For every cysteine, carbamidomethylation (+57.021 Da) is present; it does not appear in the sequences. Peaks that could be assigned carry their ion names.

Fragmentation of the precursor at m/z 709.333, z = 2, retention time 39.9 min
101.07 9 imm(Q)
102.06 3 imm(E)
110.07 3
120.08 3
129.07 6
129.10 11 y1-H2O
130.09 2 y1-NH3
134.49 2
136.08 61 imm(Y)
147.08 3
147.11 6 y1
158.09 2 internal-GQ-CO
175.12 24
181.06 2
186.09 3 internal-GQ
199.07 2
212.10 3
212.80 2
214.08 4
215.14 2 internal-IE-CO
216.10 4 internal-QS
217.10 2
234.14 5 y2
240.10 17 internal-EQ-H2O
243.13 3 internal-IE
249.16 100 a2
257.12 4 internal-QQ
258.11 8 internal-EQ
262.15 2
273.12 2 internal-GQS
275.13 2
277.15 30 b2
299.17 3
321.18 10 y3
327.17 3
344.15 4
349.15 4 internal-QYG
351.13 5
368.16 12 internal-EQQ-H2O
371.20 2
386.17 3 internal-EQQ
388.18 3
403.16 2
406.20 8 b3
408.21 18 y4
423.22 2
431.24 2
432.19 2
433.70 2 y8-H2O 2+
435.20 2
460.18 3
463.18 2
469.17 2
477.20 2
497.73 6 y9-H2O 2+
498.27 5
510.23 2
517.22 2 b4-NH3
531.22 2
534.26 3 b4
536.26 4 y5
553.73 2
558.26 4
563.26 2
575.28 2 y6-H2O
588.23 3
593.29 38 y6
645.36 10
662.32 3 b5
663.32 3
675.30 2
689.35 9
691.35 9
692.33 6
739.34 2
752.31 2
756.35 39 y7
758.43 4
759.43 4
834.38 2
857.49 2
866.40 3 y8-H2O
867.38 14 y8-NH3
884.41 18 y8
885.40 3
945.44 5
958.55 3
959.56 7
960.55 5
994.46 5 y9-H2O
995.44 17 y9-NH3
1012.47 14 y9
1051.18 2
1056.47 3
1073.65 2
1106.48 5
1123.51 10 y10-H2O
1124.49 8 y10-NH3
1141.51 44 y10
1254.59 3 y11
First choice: YIEQQYGQSSSK
Assignment confidence: very high
Chemical formula: C61H92N16O23; Monoisotopic mass: 1416.6521 Da; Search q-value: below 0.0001; Residues the ladder does not order: none

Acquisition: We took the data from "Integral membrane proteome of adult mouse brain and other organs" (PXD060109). Organism: Mus musculus. Recorded for this sample: genotype: wild type; material: forebrain; extract: integral membrane fraction (carbonate-extracted); time: adult. Cleavage enzyme: trypsin.